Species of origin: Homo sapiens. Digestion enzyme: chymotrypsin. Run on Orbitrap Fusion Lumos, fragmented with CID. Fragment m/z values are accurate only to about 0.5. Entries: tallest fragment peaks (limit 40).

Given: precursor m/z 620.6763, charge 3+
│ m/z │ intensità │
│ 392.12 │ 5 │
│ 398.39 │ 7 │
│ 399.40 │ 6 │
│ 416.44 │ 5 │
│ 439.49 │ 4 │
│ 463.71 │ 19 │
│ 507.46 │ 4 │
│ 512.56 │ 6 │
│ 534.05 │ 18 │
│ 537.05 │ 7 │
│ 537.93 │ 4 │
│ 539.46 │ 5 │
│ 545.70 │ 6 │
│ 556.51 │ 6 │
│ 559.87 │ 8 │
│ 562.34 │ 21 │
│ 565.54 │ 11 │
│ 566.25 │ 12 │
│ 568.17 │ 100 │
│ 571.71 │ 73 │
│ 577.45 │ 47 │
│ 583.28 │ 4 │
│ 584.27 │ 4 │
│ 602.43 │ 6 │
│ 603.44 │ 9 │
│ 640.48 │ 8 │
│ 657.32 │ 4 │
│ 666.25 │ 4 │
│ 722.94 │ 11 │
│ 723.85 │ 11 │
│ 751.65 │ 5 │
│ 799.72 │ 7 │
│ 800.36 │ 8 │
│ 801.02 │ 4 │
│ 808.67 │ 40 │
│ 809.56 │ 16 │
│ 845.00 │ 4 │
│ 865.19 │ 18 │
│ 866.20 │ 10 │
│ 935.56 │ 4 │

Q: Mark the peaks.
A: {"y4": 416.44, "y8": 935.56, "b4": 512.56, "b5 +K": 640.48, "b8^2 +GID": 463.71, "b9^2 +F": 537.05, "b13^2": 751.65, "b14^2 +N": 808.67, "b15^2 +I": 865.19, "b15^3": 577.45, "y4-18": 398.39}

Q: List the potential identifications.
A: RIELKGIDFKEDGNIL (0.99)

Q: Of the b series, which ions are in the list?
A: b4, b5, b8, b9, b13, b14 and b15.

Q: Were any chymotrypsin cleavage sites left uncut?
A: It contains 2, located after L4 and F9.

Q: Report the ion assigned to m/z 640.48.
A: For m/z 640.48, the assignment is b5: the first 5 residues (RIELK), charge 1+.

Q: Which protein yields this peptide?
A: Green fluorescent protein (GFP, P42212, Aequorea victoria), residues 122 to 137.